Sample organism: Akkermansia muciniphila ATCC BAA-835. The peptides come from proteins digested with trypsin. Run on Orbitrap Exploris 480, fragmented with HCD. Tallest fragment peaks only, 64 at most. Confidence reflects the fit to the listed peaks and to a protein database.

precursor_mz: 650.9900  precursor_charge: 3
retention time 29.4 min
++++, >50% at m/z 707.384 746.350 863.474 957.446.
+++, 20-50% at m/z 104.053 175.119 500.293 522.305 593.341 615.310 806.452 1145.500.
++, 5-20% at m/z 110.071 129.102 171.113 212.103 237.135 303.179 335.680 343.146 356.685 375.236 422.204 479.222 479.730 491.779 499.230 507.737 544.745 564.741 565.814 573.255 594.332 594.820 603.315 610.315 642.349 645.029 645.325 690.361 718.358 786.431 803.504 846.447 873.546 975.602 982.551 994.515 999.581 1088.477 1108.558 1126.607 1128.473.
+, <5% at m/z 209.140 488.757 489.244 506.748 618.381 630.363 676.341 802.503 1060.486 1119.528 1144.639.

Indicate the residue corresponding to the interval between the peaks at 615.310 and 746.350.
Taking the difference yields 131.040, in agreement with methionine (M), residue mass 131.040.

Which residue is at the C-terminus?
Arginine, written R.

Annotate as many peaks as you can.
[(175.12, "y1"), (375.24, "y3"), (522.31, "y4"), (593.34, "y5"), (707.38, "y6"), (806.45, "y7"), (863.47, "y8"), (994.52, "y9"), (1108.56, "y10"), (603.32, "y11^2+"), (615.31, "b5"), (746.35, "b6"), (422.20, "b7^2+"), (957.45, "b8"), (479.22, "b8^2+"), (1088.48, "b9"), (544.75, "b9^2+"), (1145.50, "b10"), (573.26, "b10^2+"), (690.36, "y6-NH3"), (846.45, "y8-NH3"), (488.76, "y9-H2O^2+"), (489.24, "y9-NH3^2+"), (1128.47, "b10-NH3"), (564.74, "b10-NH3^2+"), (718.36, "a6"), (1060.49, "a9"), (212.10, "internal-PN"), (343.15, "internal-MPN"), (499.23, "internal-PNMGV"), (104.05, "immonium M")]

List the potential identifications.
LTREDMPNMGVNAFTVR
Estimated confidence: 0.99
Could also be: none

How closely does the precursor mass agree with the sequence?
The error is +1.5 ppm relative to the theoretical m/z of 650.9890.